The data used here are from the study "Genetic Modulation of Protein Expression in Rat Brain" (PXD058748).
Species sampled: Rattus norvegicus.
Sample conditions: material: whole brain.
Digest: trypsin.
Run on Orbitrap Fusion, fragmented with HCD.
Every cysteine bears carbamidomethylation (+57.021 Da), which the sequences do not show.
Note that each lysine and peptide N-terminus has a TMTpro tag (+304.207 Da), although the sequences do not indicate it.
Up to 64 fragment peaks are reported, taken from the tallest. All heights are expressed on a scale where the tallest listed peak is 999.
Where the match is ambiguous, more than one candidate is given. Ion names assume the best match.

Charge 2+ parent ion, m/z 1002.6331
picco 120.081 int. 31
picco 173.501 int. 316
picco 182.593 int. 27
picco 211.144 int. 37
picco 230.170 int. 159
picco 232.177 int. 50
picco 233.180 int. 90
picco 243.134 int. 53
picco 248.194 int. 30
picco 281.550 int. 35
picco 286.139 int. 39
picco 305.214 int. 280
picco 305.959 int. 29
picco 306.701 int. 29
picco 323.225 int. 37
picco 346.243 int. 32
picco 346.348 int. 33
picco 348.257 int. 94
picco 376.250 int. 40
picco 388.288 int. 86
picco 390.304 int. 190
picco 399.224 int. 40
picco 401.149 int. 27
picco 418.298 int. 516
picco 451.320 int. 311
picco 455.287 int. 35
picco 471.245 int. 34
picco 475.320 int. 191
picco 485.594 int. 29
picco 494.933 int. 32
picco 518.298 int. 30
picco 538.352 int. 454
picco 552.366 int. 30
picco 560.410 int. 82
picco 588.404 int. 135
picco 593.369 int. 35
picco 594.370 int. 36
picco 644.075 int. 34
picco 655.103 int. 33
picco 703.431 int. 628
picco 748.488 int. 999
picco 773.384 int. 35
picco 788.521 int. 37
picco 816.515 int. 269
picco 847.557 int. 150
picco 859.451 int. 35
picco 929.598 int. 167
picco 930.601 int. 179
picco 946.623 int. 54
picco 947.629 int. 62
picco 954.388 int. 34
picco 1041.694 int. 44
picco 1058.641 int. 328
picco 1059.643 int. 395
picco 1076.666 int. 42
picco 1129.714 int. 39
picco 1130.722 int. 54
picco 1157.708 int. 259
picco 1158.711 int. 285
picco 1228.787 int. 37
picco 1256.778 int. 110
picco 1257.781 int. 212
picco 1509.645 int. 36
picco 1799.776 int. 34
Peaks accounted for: {"y1 +K": 451.320, "y2 +S": 538.352, "y4 +PI": 748.488, "y5 +V": 847.557, "y6 +V": 946.623, "b1 +L": 418.298, "b2 +G": 475.320, "b3 +L": 588.404, "b4 +D": 703.431, "b5 +I": 816.515, "b6 +L": 929.598, "b7 +E": 1058.641, "b8 +V": 1157.708, "b9 +V": 1256.778, "a1": 390.304, "a3": 560.410, "a5": 788.521, "a8": 1129.714, "a9": 1228.787, "int PI": 211.144, "int LE": 243.134, "int GLD": 286.139, "int GLDI": 399.224, "int LDIL": 455.287, "int DILE": 471.245, "cleaved tag": 305.214, "b6 13C": 930.601, "y6 13C": 947.629, "b7 13C": 1059.643, "a8 13C": 1130.722, "b8 13C": 1158.711}
Likeliest peptide: LGLDILEVVPISK, 99%
Calculated mass: 2003.2528 Da | Mass error: -0.6 ppm | Share of listed intensity explained: 77% | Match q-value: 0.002 | Residues the ladder does not order: P10-I11